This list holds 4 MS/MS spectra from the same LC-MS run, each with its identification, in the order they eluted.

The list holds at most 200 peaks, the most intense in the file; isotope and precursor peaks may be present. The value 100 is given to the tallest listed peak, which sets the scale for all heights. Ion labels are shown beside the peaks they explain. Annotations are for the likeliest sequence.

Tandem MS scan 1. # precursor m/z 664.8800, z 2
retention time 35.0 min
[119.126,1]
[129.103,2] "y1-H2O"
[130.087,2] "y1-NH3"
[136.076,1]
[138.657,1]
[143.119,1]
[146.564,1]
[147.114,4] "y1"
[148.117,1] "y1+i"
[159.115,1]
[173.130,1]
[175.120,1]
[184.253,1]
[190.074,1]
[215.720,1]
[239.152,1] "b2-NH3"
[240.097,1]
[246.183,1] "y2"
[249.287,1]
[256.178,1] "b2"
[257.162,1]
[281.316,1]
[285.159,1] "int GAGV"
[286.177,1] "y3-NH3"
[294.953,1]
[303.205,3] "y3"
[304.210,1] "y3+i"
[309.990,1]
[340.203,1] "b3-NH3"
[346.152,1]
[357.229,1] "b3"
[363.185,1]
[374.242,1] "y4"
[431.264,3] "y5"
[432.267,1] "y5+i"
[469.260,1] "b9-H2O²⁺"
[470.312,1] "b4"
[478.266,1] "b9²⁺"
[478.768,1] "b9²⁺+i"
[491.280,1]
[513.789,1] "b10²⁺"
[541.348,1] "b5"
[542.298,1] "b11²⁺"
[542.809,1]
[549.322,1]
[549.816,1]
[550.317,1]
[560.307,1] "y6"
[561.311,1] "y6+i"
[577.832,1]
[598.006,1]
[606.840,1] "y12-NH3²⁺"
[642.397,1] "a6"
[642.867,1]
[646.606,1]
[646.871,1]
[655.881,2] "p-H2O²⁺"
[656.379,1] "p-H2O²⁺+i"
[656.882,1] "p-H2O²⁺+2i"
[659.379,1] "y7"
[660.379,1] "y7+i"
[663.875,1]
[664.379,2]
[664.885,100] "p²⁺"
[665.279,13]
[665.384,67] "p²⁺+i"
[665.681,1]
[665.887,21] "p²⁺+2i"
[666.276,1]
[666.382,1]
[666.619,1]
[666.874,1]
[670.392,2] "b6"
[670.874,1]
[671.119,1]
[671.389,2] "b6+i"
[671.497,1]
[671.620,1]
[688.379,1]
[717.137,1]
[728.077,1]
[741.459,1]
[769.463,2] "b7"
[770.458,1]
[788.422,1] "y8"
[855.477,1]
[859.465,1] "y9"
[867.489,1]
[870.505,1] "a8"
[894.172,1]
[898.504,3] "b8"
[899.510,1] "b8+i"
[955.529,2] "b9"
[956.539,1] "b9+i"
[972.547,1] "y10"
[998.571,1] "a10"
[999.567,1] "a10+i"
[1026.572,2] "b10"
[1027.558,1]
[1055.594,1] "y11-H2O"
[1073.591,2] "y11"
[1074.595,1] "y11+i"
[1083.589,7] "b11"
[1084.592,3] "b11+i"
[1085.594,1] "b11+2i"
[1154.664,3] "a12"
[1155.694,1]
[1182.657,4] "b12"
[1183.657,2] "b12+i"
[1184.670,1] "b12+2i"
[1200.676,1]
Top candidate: VRTIAEVEGAGVK [99%]

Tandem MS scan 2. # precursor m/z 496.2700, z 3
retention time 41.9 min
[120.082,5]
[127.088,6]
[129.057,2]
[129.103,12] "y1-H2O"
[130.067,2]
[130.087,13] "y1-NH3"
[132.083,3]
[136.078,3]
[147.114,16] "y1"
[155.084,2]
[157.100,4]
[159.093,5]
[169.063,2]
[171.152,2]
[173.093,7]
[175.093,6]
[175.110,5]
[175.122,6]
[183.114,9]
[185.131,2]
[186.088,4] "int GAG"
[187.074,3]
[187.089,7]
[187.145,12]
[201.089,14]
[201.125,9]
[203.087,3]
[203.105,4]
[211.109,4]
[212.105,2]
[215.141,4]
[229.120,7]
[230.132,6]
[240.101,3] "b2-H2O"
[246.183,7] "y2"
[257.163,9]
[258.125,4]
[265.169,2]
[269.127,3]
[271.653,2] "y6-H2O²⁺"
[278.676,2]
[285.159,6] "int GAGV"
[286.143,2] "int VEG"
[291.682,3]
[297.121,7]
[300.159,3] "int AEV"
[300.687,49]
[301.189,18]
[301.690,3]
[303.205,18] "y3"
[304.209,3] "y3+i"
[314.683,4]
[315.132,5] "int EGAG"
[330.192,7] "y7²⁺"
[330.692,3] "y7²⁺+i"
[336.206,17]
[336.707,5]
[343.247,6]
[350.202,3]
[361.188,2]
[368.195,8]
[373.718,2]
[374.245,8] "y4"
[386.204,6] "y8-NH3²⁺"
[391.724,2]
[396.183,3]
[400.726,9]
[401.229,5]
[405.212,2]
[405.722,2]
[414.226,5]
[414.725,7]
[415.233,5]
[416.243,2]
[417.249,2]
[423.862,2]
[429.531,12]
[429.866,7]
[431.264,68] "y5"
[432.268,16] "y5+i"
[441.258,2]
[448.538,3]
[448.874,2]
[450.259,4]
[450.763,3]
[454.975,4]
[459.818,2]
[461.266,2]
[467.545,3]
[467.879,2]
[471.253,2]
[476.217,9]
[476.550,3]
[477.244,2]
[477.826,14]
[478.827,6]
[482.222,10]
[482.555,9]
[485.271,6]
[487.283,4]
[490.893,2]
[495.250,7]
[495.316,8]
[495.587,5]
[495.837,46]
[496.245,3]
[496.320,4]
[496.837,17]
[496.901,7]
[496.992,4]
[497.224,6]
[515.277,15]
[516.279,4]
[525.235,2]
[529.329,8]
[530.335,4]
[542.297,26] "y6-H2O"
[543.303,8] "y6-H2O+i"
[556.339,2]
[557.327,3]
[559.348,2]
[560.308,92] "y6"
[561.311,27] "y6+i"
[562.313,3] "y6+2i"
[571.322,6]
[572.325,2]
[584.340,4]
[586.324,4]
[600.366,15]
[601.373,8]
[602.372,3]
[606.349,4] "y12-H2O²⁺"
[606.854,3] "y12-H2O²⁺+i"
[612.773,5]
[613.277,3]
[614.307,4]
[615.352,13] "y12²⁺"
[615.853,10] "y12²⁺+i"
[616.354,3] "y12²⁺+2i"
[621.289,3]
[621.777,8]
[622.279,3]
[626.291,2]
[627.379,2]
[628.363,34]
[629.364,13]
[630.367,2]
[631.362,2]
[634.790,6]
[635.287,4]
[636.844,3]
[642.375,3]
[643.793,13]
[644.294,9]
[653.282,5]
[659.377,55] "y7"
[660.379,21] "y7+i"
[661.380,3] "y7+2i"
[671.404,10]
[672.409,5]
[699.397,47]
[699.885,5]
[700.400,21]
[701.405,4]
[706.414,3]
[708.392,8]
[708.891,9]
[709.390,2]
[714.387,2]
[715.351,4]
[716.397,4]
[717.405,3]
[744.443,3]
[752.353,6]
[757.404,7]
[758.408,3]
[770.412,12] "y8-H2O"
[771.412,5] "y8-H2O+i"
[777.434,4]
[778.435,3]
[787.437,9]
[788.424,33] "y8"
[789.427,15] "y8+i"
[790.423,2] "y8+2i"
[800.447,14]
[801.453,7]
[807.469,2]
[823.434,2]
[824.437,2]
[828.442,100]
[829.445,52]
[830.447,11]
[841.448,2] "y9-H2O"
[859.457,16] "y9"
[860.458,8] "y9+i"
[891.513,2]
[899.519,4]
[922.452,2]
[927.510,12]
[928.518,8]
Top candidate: [+43.0058]-DVRTIAEVEGAGVK [99%]

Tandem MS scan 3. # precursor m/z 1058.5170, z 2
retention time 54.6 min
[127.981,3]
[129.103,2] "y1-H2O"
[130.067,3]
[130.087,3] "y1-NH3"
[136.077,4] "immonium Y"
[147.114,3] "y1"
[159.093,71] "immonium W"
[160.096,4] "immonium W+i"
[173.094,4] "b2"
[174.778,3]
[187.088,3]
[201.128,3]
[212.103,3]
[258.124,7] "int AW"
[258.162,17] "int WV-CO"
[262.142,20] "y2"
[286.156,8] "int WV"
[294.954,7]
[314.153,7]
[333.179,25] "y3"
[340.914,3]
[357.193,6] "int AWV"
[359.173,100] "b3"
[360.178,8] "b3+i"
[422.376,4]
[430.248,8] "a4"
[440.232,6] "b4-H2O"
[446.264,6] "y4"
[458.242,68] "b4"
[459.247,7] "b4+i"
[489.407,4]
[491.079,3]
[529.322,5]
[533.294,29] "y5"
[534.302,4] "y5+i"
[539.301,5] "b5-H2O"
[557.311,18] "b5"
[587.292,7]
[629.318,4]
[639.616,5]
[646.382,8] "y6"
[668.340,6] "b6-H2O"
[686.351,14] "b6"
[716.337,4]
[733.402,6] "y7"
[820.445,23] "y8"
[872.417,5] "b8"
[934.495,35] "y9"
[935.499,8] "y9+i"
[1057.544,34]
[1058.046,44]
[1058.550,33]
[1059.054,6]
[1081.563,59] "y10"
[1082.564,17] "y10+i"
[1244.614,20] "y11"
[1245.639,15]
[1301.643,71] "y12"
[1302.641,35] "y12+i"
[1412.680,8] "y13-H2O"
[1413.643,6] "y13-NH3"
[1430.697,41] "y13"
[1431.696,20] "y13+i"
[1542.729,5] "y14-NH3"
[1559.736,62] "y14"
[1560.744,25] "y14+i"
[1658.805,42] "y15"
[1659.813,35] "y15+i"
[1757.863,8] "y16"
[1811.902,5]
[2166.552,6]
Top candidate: TAWVVEEGYFNSSLSLADK [99%]

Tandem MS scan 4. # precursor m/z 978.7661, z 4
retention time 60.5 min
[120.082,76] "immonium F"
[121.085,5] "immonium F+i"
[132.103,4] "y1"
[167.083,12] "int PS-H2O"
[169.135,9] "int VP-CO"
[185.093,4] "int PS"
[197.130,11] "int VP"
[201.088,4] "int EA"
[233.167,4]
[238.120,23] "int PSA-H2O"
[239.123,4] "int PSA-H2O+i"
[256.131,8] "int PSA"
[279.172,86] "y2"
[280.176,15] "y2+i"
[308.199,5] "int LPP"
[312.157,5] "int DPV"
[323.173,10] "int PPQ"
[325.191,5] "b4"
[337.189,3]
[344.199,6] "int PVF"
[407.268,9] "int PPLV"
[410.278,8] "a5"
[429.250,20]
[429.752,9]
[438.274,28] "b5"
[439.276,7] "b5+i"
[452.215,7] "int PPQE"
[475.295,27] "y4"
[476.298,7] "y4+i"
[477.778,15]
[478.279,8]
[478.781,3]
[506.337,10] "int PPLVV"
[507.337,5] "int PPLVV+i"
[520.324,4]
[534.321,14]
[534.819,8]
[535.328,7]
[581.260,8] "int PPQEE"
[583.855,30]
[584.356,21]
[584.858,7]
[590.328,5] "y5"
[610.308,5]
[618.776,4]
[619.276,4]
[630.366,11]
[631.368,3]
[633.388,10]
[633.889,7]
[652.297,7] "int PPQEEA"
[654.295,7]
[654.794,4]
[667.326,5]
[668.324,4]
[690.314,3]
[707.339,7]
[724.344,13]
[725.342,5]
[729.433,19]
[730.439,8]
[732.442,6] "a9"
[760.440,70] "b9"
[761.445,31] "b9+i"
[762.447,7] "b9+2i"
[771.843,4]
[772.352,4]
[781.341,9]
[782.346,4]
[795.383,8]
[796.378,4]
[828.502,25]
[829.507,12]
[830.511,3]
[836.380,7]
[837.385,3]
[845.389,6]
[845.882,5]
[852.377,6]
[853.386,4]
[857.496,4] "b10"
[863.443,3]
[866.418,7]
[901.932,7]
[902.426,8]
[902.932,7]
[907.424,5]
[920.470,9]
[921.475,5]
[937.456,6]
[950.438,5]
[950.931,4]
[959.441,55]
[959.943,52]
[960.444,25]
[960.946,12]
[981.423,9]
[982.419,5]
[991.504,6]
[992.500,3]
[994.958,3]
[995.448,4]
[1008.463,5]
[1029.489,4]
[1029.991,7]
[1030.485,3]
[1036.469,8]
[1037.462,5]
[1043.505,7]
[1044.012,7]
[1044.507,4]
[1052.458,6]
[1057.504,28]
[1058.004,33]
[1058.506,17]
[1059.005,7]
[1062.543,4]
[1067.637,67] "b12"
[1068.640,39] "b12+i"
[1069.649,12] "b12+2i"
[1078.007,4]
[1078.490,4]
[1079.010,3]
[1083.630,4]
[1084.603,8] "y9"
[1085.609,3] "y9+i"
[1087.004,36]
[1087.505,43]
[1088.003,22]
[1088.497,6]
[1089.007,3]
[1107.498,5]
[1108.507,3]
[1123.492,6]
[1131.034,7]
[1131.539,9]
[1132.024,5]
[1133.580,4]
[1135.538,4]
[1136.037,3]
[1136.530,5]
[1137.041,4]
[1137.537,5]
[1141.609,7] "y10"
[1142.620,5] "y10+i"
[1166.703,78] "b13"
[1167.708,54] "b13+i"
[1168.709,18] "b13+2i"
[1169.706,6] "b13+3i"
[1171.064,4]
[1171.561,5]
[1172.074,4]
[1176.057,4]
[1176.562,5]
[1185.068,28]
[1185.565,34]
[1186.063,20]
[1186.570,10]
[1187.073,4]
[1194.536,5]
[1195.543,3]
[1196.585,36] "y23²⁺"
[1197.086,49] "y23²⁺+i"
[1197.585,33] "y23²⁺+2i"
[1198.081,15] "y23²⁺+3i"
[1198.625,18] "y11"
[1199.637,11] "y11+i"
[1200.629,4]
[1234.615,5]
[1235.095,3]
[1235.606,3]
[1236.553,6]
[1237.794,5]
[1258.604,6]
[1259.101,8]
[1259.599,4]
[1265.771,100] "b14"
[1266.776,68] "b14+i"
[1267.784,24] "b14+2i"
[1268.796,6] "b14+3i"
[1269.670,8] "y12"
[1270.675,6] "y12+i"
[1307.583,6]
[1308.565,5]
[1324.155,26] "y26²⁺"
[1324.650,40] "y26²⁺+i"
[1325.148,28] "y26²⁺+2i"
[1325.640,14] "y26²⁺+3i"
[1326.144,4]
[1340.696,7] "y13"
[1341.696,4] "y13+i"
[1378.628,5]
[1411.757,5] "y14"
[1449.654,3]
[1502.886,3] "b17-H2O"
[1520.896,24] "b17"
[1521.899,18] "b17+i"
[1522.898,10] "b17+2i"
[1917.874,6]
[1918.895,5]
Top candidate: PGLGLPPGAPPLVVPSAPPQEEAEAEAAAGGPHFLDPVFL [90%]

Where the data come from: Sample source (organism): Homo sapiens. The fragmentation method was HCD.